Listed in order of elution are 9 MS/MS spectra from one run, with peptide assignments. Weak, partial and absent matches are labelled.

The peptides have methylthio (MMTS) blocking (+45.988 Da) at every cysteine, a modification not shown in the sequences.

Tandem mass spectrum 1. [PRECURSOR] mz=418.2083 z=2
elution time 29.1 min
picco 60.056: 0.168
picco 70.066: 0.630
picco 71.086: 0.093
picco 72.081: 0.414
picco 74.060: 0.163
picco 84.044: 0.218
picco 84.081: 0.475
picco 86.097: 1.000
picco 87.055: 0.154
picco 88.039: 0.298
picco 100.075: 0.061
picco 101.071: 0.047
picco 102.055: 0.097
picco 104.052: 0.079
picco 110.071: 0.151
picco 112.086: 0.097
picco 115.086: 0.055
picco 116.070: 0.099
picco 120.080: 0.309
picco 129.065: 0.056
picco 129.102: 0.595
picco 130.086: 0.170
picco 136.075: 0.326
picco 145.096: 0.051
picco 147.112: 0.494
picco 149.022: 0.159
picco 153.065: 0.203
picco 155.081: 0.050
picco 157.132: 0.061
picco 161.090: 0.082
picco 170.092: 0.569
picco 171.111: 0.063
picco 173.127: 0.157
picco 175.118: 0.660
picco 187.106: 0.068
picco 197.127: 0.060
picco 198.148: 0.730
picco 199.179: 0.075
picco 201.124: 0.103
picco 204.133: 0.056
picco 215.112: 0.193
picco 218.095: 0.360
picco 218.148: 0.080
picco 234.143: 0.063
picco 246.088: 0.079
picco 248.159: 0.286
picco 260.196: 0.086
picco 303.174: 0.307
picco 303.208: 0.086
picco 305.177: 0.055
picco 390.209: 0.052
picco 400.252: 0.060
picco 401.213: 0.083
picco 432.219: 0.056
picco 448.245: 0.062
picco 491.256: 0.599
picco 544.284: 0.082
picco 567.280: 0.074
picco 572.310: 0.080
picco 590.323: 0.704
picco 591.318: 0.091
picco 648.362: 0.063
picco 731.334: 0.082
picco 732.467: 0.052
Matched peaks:
- 72.081: imm(V)
- 74.060: imm(T)
- 87.055: a1+
- 104.052: imm(M)
- 112.086: imm(R-NH3)
- 175.118: y1+
- 218.095: a2+
- 246.088: b2+
- 390.209: y3+
- 491.256: y4+
- 572.310: y5-H2O+
- 590.323: y5+
Candidate peptides:
#1 NMVTNTR | possible

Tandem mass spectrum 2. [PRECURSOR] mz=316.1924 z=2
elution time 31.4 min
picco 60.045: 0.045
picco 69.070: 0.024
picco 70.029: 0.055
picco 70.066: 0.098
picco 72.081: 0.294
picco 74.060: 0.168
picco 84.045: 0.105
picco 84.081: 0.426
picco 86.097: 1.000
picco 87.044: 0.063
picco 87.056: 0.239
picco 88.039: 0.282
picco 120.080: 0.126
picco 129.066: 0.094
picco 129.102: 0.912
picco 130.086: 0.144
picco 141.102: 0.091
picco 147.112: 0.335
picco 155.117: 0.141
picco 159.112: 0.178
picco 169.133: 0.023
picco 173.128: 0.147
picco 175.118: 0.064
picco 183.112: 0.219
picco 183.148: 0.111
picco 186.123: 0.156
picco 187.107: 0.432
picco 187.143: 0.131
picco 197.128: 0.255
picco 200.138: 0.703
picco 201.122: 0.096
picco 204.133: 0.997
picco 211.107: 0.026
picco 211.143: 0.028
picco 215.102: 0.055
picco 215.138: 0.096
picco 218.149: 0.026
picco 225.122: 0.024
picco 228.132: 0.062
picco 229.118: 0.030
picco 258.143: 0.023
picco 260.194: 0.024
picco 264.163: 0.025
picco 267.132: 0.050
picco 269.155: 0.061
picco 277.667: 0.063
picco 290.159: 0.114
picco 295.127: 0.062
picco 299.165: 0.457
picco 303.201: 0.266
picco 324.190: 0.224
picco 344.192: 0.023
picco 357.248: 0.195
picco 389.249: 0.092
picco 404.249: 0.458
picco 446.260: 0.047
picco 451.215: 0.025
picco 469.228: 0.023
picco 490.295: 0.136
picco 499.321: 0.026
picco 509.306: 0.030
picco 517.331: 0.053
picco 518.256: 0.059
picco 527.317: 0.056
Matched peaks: no assignments
Candidate peptides: no confident match

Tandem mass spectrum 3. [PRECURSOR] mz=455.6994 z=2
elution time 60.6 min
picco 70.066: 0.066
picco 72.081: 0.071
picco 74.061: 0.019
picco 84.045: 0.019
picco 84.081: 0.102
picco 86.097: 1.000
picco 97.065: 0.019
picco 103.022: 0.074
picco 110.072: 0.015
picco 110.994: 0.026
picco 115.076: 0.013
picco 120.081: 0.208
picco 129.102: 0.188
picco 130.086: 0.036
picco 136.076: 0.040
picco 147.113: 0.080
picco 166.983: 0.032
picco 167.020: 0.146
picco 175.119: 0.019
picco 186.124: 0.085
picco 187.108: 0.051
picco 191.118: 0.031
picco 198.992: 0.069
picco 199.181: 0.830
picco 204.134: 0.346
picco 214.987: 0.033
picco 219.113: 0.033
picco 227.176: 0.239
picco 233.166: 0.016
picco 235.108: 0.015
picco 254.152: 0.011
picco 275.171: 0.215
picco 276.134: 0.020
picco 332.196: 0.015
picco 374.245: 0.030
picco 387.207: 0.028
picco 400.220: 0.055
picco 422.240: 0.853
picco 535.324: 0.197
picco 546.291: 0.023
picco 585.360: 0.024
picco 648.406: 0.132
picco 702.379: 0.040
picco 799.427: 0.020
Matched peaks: no assignments
Candidate peptides: no confident match

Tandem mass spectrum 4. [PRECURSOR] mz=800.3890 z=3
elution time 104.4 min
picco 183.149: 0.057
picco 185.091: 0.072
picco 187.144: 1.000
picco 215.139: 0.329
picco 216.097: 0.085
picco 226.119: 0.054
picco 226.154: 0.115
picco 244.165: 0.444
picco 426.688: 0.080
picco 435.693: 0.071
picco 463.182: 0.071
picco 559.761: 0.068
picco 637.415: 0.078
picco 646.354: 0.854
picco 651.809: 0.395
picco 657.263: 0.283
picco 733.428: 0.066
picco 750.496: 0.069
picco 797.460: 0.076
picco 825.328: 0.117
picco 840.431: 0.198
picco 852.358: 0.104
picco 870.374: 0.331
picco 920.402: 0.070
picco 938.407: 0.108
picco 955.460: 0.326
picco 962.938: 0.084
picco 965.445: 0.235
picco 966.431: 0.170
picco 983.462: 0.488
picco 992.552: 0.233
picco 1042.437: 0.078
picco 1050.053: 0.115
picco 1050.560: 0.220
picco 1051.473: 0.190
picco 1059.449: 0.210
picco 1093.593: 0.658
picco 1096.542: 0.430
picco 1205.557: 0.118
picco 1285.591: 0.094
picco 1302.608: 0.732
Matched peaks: no assignments
Candidate peptides: unknown

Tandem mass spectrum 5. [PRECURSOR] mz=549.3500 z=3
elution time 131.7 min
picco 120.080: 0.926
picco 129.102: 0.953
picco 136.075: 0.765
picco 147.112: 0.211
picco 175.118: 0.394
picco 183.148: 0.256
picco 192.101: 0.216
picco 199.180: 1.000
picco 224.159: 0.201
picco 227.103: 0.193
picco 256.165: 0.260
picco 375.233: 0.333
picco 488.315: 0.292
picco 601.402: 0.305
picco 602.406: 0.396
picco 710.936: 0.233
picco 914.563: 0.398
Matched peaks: no assignments
Candidate peptides: unassigned

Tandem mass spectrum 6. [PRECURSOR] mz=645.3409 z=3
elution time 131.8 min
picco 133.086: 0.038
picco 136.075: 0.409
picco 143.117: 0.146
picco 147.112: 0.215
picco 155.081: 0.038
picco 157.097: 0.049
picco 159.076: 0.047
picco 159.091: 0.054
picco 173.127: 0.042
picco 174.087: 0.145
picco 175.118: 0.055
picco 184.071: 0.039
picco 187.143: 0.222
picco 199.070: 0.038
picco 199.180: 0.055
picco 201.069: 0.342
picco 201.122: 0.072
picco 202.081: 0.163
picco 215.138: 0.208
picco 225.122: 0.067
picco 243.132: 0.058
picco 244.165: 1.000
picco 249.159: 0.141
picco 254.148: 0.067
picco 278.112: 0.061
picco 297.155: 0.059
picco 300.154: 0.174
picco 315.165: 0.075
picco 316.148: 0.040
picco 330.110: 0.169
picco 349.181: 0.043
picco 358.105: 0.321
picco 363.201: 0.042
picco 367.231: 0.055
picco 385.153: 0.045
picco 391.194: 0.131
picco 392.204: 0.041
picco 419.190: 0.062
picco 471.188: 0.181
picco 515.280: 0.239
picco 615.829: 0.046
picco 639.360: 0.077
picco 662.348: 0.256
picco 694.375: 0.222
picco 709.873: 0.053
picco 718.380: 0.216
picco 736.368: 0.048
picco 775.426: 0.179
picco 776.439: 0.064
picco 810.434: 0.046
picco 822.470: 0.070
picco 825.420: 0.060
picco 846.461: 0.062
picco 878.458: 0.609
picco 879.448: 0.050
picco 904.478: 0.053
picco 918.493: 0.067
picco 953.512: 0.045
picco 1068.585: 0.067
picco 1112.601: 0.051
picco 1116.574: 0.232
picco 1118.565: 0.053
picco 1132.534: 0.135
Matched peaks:
- 136.075: imm(Y)
- 147.112: y1+
- 174.087: a2+
- 184.071: b2-H2O+
- 202.081: b2+
- 297.155: b3-H2O+
- 315.165: b3+
- 391.194: int IYN
- 694.375: y6+
- 810.434: y13++
- 822.470: y7+
- 953.512: y8+
- 1116.574: y9+
Candidate peptides:
#1 NSIIYNLYMKPLSYSK | probable
PTMs: none
Molecular formula: C90H140N20O25S

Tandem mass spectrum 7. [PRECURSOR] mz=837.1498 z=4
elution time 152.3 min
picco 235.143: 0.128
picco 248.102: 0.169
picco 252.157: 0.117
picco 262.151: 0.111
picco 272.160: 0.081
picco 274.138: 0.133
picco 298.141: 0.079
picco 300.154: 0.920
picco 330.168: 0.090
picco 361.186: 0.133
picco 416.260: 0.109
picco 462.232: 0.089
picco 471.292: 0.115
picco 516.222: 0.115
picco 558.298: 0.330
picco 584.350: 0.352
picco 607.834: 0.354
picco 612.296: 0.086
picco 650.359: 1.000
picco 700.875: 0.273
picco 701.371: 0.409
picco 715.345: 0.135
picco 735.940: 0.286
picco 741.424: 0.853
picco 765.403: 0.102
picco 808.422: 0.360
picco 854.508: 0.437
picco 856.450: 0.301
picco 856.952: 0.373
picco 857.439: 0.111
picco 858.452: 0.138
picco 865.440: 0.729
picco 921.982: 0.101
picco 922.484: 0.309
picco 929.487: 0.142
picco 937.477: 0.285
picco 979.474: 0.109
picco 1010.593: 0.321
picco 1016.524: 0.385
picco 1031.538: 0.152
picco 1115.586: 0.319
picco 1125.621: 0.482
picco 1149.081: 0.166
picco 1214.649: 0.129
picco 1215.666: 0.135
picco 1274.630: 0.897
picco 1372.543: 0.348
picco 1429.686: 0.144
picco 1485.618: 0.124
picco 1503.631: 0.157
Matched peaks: no assignments
Candidate peptides: none found

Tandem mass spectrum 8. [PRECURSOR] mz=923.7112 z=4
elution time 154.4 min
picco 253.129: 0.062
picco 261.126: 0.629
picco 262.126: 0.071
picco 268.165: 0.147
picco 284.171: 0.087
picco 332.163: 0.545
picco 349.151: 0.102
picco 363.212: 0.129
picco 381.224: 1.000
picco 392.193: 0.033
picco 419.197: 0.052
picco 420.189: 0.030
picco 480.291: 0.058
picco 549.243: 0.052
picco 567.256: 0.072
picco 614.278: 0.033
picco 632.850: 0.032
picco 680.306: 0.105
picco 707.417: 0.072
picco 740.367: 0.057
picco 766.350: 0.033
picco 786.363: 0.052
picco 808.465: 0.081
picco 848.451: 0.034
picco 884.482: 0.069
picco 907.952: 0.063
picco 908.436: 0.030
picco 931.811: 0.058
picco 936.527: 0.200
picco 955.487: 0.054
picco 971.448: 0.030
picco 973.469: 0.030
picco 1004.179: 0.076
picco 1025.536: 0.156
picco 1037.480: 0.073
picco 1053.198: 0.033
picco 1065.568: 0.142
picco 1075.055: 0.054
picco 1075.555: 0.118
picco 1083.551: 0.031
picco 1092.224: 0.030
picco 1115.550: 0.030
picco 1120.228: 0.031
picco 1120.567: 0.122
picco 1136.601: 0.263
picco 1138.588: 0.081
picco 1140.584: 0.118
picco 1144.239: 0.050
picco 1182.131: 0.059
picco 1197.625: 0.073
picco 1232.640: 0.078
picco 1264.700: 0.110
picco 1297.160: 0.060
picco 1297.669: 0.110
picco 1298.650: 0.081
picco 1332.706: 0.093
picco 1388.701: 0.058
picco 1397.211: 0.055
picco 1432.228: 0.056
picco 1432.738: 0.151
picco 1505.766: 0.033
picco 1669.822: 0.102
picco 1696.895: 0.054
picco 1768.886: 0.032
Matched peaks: no assignments
Candidate peptides: unidentified

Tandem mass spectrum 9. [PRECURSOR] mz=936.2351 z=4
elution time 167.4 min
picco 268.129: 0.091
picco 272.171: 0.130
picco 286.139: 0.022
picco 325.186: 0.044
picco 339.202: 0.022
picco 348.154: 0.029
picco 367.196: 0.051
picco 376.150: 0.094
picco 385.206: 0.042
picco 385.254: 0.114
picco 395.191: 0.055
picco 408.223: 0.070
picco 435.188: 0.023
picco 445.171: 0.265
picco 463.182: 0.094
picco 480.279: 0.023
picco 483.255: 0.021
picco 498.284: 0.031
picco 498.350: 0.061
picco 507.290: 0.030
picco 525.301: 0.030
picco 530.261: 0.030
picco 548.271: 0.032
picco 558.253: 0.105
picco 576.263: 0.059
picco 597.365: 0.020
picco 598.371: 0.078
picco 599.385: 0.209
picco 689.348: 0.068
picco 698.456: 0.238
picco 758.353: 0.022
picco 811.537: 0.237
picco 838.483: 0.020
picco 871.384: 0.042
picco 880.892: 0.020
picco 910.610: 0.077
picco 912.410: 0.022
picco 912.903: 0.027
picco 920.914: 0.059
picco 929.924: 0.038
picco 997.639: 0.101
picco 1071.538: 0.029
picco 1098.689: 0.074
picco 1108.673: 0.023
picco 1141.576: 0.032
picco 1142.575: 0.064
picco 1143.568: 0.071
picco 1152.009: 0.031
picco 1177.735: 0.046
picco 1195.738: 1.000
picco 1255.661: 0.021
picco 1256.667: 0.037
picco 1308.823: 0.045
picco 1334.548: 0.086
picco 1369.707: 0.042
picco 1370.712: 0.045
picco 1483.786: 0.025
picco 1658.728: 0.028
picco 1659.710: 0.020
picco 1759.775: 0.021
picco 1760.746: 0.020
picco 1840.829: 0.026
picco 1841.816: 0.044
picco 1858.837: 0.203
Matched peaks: no assignments
Candidate peptides: unassigned

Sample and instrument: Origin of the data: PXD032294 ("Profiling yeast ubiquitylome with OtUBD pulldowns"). Species of origin: Saccharomyces cerevisiae. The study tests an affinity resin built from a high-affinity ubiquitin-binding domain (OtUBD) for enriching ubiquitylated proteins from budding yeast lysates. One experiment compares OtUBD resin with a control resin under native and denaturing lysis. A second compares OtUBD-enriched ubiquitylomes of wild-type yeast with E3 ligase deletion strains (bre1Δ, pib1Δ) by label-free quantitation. Conditions of this sample: material: whole cell lysate, affinity pulldown eluate; medium: YPD; time: mid-exponential phase. Enzyme used for proteolysis: trypsin. For these measurements the instrument was Q Exactive.